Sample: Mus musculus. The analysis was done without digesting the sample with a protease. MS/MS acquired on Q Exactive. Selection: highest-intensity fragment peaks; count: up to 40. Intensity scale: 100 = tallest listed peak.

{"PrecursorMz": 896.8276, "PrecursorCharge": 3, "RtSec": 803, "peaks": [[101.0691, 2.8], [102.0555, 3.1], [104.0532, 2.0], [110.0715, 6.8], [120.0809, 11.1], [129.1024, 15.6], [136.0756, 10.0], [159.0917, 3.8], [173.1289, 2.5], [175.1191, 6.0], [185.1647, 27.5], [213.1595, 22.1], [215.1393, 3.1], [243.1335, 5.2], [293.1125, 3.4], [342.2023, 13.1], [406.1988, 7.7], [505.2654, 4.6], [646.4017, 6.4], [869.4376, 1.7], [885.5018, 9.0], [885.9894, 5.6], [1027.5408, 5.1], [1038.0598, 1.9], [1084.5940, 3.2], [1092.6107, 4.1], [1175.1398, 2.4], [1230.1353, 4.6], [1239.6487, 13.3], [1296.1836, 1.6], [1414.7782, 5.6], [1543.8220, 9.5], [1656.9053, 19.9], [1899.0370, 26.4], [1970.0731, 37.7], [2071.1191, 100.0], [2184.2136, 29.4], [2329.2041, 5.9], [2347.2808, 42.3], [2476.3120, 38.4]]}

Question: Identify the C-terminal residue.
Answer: Arginine (R).

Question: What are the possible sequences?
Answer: VLEYLTAEILELAGNAARDNKKTR [almost certain, 99%]

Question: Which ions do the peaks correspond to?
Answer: 175.1191 [y1], 646.4017 [y5], 1414.7782 [y13], 1543.8220 [y14], 1656.9053 [y15], 885.5018 [y16 2+], 1899.0370 [y17], 1970.0731 [y18], 2071.1191 [y19], 2184.2136 [y20], 1092.6107 [y20 2+], 2347.2808 [y21], 2476.3120 [y22], 213.1595 [b2], 342.2023 [b3], 505.2654 [b4], 1027.5408 [y19-NH3 2+], 1230.1353 [y22-NH3 2+], 185.1647 [a2], 215.1393 [int LT], 243.1335 [int LE], 293.1125 [int EY], 406.1988 [int LEY], 102.0555 [imm. E], 136.0756 [imm. Y]

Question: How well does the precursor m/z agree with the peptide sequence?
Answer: The calculated m/z equals 896.8275; accordingly, the error equals +0.1 ppm.